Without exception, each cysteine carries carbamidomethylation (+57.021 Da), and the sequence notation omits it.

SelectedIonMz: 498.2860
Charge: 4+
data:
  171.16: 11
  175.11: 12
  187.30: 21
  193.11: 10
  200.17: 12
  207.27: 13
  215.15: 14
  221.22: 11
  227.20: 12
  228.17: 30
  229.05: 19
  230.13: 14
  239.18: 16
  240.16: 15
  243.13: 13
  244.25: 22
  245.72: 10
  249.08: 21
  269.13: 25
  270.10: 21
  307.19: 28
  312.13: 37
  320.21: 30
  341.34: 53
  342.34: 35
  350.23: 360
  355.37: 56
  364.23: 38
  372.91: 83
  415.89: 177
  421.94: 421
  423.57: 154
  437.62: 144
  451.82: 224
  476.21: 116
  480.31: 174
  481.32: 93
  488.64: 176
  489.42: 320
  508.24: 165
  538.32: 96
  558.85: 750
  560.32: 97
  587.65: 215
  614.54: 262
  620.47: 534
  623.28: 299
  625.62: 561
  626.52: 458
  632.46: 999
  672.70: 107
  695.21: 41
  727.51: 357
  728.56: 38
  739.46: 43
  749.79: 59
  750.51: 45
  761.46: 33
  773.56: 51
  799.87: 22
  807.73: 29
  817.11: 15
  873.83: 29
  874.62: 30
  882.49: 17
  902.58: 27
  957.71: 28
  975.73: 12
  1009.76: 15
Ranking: {"IGLKDSIFTIEVNGEKVK": "secure, 99%"}
Mods: none; Explained intensity: 46%; Bonds covered: 7 of 17; Taxon: Staphylococcus aureus; Precursor neutral mass: 1989.115 Da; Stretches of unproven order: I1-S6, V12-N13, G14-K18
Annotated peaks: [(560.32, "y5"), (773.56, "y7"), (902.58, "y8"), (451.82, "y8++"), (508.24, "y9++"), (558.85, "y10++"), (372.91, "y10+++"), (632.46, "y11++"), (421.94, "y11+++"), (614.54, "b6"), (727.51, "b7"), (364.23, "b7++"), (874.62, "b8"), (437.62, "b8++"), (228.17, "y2-H2O"), (488.64, "b9++ or y13+++"), (728.56, "b7 isotope")]

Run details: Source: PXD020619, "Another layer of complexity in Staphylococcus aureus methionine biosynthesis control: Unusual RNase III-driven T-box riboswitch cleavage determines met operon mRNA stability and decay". The sample was obtained from Staphylococcus aureus subsp. aureus str. Newman. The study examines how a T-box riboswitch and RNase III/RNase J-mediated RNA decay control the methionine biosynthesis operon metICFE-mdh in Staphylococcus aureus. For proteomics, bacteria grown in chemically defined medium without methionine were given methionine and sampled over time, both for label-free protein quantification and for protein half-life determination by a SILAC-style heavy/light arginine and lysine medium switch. The enzyme used for digestion was trypsin. Fragments were measured at unit resolution, so match them within 0.5 m/z.